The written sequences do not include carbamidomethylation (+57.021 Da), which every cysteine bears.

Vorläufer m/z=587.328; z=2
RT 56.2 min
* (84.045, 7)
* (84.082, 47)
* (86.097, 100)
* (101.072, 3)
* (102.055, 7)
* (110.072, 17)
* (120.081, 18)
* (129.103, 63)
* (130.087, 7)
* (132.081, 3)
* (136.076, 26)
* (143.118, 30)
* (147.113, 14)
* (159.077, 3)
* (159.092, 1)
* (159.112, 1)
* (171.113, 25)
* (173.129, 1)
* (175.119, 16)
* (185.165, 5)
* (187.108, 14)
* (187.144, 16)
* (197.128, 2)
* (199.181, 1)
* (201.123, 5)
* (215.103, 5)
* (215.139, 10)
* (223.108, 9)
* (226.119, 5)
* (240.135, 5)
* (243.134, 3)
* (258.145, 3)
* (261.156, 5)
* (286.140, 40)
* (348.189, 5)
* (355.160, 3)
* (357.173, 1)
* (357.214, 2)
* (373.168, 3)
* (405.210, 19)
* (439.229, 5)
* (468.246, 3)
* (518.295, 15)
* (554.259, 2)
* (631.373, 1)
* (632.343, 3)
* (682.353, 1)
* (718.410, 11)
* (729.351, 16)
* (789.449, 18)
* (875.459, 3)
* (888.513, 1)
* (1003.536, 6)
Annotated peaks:
m/z 147.113: y1
m/z 261.156: y2
m/z 348.189: y3
m/z 405.210: y4
m/z 518.295: y5
m/z 631.373: y6
m/z 718.410: y7
m/z 789.449: y8
m/z 888.513: y9
m/z 1003.536: y10
m/z 171.113: b2
m/z 286.140: b3
m/z 129.103: y1-H2O
m/z 130.087: y1-NH3
m/z 143.118: a2
m/z 258.145: a3
m/z 159.077: AS internal
m/z 173.129: SI-CO internal
m/z 187.108: DV-CO internal
m/z 201.123: SI internal
m/z 215.103: DV internal
m/z 84.082: imm(K-NH3)
m/z 86.097: imm(L/I)
ID: VADVASILGSNK
Estimated confidence: 99%
Could also be: none
Modifications: none
Matched intensity: 69%
Bonds covered: 10 of 11
Precursor neutral mass: 1172.641 Da
Order not fixed by the main ion series: V1-A2

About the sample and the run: Species: Arabidopsis thaliana. Recorded for this sample: strain: Col-0; material: roots; treatment: naphthyl acetic acid; dose: 5 µM; time: 3 days after treatment (17 days growth); medium: 0.3x Murashige and Skoog, 1% sucrose, liquid; extract: anti-GFP co-immunoprecipitation of crosslinked microsomes. Peptides were generated by digestion with trypsin. Instrument: Q Exactive.